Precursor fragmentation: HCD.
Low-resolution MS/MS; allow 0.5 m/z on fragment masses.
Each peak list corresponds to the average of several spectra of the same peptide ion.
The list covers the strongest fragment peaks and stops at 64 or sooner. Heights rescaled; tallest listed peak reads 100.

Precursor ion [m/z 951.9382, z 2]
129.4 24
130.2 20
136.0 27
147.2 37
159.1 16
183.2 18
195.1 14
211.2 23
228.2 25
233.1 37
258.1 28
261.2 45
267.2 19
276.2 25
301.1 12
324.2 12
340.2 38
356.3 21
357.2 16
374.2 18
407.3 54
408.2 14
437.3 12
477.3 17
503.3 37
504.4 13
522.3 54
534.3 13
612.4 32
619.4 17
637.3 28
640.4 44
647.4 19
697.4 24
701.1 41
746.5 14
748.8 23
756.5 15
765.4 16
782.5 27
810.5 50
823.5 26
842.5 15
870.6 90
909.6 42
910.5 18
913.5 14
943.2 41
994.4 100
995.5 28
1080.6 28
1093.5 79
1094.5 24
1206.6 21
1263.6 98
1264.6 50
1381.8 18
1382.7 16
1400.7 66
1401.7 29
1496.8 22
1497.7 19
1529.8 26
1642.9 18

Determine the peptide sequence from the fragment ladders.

The 2+ precursor ion, m/z 951.9382, has neutral mass 1901.862 Da.

Start at 19.018 (water plus a proton) and follow the y series from the C-terminus:
y1 147.2: +128.2 = K/Q
y2 276.2: +129.0 = E
y3 407.3: +131.1 = M
y4 522.3: +115.0 = D
y5 637.3: +115.0 = D
y6 823.5: +186.2 = W
y8 994.4: +170.9 = a gap (could be G + N, in either order)
y9 1093.5: +99.1 = V
y10 1206.6: +113.1 = L/I
y11 1263.6: +57.0 = G
y12 1400.7: +137.1 = H
y13 1529.8: +129.1 = E
y14 1642.9: +113.1 = L/I
Difference between MH+ and the last y ion: 260.0 = a gap (could be E + M, or F + L/I, or L/I + M(+15.99), or P + Y, in either order)

The b series goes from the N-terminus, and its starting value is a proton (1.007):
b2 261.2: +260.2 = a gap (could be E + M, or F + L/I, or L/I + M(+15.99), or P + Y, in either order)
b3 374.2: +113.0 = L/I
b4 503.3: +129.1 = E
b5 640.4: +137.1 = H
b6 697.4: +57.0 = G
b7 810.5: +113.1 = L/I
b8 909.6: +99.1 = V
b10 1080.6: +171.0 = a gap (could be G + N, in either order)
b12 1381.8: +301.2 = a gap (could be D + W, in either order)
b13 1496.8: +115.0 = D
(MH+ - H2O) less the final b ion: 388.1 = a gap, not read here

These steps get as far as (260.2 Da)LEHGLV(171.0 Da)WDDME(K/Q), leaving the gaps open. Leu and Ile weigh the same, so both are written L.

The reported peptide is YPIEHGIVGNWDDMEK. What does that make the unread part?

YP accounts for the 260.2 gap (calc. 260.116).
GN accounts for the 171.0 gap (calc. 171.064).
Total: 1901.862 Da calculated, 1901.862 Da from the precursor.

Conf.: confident
Peak annotations: y1 147.2; y2 276.2; y3 407.3; y4 522.3; y5 637.3; y6 823.5; y8 994.4; y9 1093.5; y10 1206.6; y11 1263.6; y12 1400.7; y12²⁺ 701.1; y13 1529.8; y13²⁺ 765.4; y14 1642.9; y15²⁺ 870.6; b2 261.2; b3 374.2; b4 503.3; b5 640.4; b6 697.4; b7 810.5; b8 909.6; b10 1080.6; b12 1381.8; b13 1496.8; y1-NH3 130.2; y2-H2O 258.1; y5-H2O 619.4; y13-H2O²⁺ 756.5; b3-H2O 356.3; a2 233.1; a5 612.4; a7 782.5; p-H2O²⁺ 943.2; W immonium 159.1; y3 iso1 408.2; b4 iso1 504.4; b8 iso1 910.5; y8 iso1 995.5; y9 iso1 1094.5; y11 iso1 1264.6; y12 iso1 1401.7; b13 iso1 1497.7